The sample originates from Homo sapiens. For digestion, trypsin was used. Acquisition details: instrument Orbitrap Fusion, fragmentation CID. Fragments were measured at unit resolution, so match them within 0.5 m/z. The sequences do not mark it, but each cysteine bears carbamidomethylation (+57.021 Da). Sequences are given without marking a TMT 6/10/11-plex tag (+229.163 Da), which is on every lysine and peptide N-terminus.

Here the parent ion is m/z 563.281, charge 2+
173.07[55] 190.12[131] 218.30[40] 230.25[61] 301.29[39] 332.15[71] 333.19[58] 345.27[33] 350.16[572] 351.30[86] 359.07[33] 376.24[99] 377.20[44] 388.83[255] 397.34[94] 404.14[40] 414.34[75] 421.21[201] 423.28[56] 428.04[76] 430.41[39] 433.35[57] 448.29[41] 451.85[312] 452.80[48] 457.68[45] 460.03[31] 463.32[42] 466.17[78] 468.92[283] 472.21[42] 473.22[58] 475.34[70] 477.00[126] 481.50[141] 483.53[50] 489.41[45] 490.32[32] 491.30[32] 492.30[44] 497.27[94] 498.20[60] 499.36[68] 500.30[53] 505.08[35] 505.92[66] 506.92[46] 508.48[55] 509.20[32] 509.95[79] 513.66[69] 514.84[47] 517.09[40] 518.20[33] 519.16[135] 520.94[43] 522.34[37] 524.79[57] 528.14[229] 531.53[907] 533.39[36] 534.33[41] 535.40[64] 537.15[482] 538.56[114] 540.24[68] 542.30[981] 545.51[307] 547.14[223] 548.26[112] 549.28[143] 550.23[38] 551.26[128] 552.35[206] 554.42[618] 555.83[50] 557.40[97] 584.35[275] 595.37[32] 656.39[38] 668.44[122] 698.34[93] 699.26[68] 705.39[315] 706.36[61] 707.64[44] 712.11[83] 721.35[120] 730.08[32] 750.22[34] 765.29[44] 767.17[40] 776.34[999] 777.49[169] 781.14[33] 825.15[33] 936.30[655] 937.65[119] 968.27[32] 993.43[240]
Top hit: ALQYACGN
Certainty: 0.99
Modifications: only the fixed ones
Formula: C45[13C]4H77N12[15N]O15S
Calculated monoisotopic mass: 1124.5487 Da
Matched intensity: 42%
Bond coverage: 7 of 7
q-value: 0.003
Protein match: Structural maintenance of chromosomes protein 1A (SMC1A, Q14683)
Peptide ends: one end was not made by the enzyme
Order not fixed by the main ion series: none
Fragment assignments: y2-NH3 = 173.07, y2 = 190.12, b1 = 301.29, y3 = 350.16, y3 13C = 351.30, b2 = 414.34, y4 = 421.21, b3 = 542.30, prec-H2O²⁺ = 554.42, y5 = 584.35, b4 = 705.39, b4 13C = 706.36, y6 = 712.11, b5 = 776.34, b5 13C = 777.49, b6 = 936.30, b7 = 993.43